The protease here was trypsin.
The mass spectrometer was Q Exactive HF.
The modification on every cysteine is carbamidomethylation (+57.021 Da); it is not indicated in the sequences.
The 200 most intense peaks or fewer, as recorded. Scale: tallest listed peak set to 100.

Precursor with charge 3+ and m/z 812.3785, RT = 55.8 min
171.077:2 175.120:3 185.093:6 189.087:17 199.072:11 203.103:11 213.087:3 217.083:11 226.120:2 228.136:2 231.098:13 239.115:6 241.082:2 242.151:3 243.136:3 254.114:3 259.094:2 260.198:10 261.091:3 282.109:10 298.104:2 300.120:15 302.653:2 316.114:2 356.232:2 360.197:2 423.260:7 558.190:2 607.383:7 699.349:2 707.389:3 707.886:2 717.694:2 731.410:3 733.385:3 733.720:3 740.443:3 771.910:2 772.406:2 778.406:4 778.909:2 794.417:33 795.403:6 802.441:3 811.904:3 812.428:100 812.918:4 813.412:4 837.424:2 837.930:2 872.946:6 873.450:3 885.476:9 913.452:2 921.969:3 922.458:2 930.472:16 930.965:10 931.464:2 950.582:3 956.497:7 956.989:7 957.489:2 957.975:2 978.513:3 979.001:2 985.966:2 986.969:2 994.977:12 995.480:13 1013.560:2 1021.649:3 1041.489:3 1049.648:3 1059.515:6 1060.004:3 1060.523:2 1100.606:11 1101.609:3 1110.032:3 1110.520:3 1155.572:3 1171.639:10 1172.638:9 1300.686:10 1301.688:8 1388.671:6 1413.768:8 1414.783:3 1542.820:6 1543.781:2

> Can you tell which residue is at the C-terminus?
The residue is lysine (K).

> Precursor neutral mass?
The value is 2434.114 Da, the product of (m/z − 1.00728) and 3.

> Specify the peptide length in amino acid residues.
21 amino acid residues.

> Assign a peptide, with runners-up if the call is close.
DTTEEDAMELEASKYDLAYIK
Match confidence: 99%
Competing matches: none in contention

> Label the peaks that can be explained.
185.093  int(TT-H2O)
189.087  a2
199.072  b2-H2O
203.103  int(TT)
213.087  int(TE-H2O)
217.083  b2
231.098  int(TE)
241.082  int(EE-H2O)
243.136  int(EL)
259.094  int(EE)
260.198  y2
261.091  int(ME)
298.104  int(EDA-H2O)
300.120  b3-H2O
316.114  int(EDA)
423.260  y3
607.383  y5
707.389  y12^2
707.886  y12^2 13C
771.910  y13^2
772.406  y13^2 13C
837.424  y14^2
837.930  y14^2 13C
872.946  y15^2
873.450  y15^2 13C
885.476  y7
930.472  y16^2
930.965  y16^2 13C
931.464  y16^2 13C2
985.966  y17-H2O^2
994.977  y17^2
995.480  y17^2 13C
1013.560  y8
1059.515  y18^2
1100.606  y9
1101.609  y9 13C
1110.032  y19^2
1171.639  y10
1172.638  y10 13C
1300.686  y11
1301.688  y11 13C
1413.768  y12
1414.783  y12 13C
1542.820  y13

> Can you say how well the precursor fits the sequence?
A theoretical m/z of 812.3772 puts the error at +1.6 ppm.

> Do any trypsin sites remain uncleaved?
1 left uncut: after K14.

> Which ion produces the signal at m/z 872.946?
The ion y15^2 gives the peak at m/z 872.946; it corresponds to the last 15 residues (AMELEASKYDLAYIK), charge 2+.

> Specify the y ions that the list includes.
y2, y3, y5, y7, y8, y9, y10, y11, y12, y13, y14, y15, y16, y17, y18 and y19.